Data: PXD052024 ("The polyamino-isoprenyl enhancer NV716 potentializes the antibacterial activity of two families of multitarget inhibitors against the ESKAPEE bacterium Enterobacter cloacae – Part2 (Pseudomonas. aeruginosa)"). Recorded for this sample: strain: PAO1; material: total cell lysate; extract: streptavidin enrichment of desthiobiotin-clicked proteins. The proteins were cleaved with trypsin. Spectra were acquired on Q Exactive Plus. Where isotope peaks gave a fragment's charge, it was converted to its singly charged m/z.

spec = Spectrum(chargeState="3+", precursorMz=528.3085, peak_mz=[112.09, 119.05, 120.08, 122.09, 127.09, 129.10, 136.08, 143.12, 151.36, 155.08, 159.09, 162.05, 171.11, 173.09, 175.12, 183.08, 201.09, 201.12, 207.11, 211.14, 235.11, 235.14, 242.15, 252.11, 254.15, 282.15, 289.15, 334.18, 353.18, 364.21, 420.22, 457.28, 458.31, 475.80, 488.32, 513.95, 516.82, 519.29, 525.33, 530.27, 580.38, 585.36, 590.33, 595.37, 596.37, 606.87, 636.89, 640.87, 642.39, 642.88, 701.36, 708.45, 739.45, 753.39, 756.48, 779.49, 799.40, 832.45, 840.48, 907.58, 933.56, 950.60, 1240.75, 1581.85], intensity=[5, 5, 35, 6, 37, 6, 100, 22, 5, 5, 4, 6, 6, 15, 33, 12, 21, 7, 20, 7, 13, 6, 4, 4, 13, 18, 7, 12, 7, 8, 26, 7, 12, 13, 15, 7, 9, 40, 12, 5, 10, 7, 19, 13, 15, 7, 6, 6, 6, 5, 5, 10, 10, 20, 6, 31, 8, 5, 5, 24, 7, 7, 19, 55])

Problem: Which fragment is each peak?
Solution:
ion	m/z
Imm-R-NH3	112.09
Imm-Y	136.08
a2	173.09
y1	175.12
b2-H2O	183.08
b2	201.09
internal-AVA	242.15
b3-H2O	282.15
internal-VAY	334.18
b4-H2O	353.18
y4	458.31
y8++	475.80
y9-NH3++	516.82
y9++	525.33
y5	595.37
y10++	606.87
y6	708.45
y7	779.49
y8	950.60

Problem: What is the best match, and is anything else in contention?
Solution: EAVAYVK[+43.0058]AIHALVR, 90%

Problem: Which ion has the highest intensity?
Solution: You are looking at Imm-Y at m/z 136.08, which corresponds to the immonium ion of tyrosine.

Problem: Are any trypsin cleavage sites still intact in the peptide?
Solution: Zero missed sites.